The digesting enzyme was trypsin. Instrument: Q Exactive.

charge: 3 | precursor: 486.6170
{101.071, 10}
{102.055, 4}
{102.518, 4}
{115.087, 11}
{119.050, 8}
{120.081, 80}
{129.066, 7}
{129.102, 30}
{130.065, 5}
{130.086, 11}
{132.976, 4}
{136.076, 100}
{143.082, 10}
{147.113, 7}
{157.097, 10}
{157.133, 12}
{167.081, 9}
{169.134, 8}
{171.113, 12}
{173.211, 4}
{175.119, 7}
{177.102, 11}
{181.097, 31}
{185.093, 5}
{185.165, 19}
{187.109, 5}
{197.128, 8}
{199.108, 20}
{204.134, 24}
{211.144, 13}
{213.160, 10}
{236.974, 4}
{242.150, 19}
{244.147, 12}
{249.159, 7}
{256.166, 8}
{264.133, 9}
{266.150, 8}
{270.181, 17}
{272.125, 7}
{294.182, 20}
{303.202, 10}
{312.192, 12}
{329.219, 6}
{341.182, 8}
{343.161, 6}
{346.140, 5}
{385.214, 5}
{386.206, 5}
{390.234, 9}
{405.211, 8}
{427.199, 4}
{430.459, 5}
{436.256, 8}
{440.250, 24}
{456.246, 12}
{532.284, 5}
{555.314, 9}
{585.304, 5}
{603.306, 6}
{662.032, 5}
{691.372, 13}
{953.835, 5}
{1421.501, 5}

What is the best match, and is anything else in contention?
1. VLADVGLVGFPSVGK (prob. 99%)

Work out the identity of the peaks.
120.081,imm. F
129.102,y1-H2O
130.086,y1-NH3
147.113,y1
185.165,a2
187.109,y2-NH3
204.134,y2
213.160,b2
244.147,y5^2
270.181,VGL internal
272.125,DVG internal
303.202,y3
341.182,PSVG internal
343.161,ADVG internal
390.234,y4
555.314,b6
691.372,y7

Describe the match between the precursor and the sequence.
The expected m/z is 486.6169, making the error +0.1 ppm.